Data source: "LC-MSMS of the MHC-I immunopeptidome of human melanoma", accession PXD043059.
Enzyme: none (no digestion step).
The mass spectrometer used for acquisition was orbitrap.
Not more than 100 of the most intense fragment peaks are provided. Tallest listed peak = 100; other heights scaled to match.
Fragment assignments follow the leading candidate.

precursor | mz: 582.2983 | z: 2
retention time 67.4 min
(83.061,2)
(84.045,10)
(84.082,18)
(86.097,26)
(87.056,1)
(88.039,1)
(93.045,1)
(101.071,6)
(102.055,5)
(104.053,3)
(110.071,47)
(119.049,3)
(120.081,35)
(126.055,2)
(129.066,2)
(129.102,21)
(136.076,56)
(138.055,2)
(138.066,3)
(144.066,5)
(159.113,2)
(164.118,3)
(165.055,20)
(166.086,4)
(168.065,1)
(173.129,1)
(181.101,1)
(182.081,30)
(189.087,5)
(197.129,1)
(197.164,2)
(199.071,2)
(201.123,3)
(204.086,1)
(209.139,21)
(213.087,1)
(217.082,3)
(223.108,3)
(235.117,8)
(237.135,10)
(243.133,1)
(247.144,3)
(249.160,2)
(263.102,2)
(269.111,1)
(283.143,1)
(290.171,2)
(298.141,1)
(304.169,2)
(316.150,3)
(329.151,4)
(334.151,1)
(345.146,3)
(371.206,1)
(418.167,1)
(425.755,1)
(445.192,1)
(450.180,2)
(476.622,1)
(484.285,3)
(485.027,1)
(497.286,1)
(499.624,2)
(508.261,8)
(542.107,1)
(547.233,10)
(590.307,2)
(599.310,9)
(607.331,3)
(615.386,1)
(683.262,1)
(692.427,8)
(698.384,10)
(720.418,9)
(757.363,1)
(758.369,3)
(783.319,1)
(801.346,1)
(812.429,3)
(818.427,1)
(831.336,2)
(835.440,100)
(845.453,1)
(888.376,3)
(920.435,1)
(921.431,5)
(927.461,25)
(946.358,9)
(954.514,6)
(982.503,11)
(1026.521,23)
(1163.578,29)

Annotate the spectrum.
182.081 [y1 +Y] | 329.151 [y2 +F] | 812.429 [y6] | 927.461 [y7 +D] | 1026.521 [y8 +V] | 237.135 [b2 +HV] | 508.261 [b4 +DR] | 607.331 [b5 +V] | 304.169 [b5++] | 720.418 [b6 +I] | 835.440 [b7 +D] | 982.503 [b8 +F] | 334.151 [b3-H2O] | 590.307 [b5-NH3] | 818.427 [b7-NH3] | 209.139 [a2] | 954.514 [a8] | 1163.578 [precursor] | 263.102 [int DF] | 371.206 [int VDR] | 484.285 [int DRVI] | 86.097 [L/I immonium] | 88.039 [D immonium] | 110.071 [H immonium] | 120.081 [F immonium] | 136.076 [Y immonium]

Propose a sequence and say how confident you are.
#1 HVDRVIDFY | confident

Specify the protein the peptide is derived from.
Kynurenine/alpha-aminoadipate aminotransferase, mitochondrial (AADAT, Q8N5Z0), residues 318 to 326.

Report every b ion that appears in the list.
b2, b4, b5, b6, b7 and b8.

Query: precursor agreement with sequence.
Against the calculated m/z of 582.2958, the error is +4.2 ppm.